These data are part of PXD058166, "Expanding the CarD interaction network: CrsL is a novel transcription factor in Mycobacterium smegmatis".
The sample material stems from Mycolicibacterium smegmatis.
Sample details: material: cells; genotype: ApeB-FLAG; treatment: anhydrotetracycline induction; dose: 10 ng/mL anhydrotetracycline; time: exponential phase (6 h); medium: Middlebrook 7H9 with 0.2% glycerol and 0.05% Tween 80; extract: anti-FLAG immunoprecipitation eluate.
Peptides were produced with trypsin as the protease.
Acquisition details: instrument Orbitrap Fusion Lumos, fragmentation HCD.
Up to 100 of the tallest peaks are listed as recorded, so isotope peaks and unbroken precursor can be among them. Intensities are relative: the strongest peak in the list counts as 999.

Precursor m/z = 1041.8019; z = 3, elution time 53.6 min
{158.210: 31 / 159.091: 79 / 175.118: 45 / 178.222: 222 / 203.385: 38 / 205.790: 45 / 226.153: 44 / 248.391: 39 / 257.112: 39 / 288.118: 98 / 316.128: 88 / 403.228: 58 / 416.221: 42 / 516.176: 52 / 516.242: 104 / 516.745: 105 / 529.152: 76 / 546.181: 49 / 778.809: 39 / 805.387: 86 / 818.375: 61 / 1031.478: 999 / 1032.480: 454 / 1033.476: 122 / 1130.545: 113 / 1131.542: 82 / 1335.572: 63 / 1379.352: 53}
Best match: WEDDPKAGWYDTETGELVPEC[Carbamidomethyl]EIVER - 0.90
Share of listed intensity explained: 77%
Bond coverage: 7 of 25
Protein match: Fatty acid synthase (MSMEI_4637, I7GCU8)
Protein positions: 2504-2529
Residues whose order the peaks leave open: W1-E2, P5-L17, P19-E20, C21-I23, V24-E25
Ions assigned:
159.091: imm(W)
175.118: y1
226.153: internal PK
288.118: internal ETG
316.128: b2
403.228: y3
516.176: internal PEC[Carbamidomethyl]E
516.242: y8^2
516.745: y8^2 isotope
546.181: b4
805.387: y6
1031.478: y8
1032.480: y8 isotope
1033.476: y8 2nd isotope
1130.545: y9
1131.542: y9 isotope